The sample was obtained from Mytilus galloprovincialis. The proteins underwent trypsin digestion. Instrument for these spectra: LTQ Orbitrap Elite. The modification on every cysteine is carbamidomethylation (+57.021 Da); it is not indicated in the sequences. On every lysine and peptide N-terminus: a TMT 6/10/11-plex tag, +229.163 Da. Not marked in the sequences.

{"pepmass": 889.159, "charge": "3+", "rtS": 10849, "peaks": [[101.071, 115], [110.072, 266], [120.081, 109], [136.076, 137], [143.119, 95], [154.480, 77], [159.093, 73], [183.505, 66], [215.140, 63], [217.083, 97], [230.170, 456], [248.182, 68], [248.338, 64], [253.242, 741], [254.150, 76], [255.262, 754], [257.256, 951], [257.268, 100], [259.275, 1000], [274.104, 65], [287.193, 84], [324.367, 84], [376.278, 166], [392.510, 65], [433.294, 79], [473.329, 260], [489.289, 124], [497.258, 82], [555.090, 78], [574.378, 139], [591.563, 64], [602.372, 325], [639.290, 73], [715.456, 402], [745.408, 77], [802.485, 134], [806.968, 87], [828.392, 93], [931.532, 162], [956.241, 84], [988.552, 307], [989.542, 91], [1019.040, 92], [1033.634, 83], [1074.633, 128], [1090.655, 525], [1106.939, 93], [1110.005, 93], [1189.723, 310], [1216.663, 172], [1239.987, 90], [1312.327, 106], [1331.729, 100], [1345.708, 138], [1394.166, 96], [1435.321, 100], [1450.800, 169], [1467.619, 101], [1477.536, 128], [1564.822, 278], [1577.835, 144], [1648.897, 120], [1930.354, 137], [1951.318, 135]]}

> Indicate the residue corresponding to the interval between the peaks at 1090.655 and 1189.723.
The separation is 99.068, consistent with valine (V) at residue mass 99.068.

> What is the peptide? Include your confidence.
GTTLLSEGIDEMVGIQYRPK
Reliability: high, 99%

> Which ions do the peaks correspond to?
imm Q: 101.071
imm Y: 136.076
cleaved tag: 230.170
int SEG: 274.104
b1: 287.193
y1: 376.278
y2: 473.329
b3: 489.289
a4: 574.378
b4: 602.372
b5: 715.456
b6: 802.485
b7: 931.532
b8: 988.552
y6: 1033.634
y7: 1090.655
y8: 1189.723
b10: 1216.663
b11: 1345.708
y11: 1564.822

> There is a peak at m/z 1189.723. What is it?
m/z 1189.723 is y8: the last 8 residues (VGIQYRPK), charge 1+.

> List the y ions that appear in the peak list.
y1, y2, y6, y7, y8 and y11.

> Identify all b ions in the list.
b1, b3, b4, b5, b6, b7, b8, b10 and b11.

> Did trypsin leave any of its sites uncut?
No, none.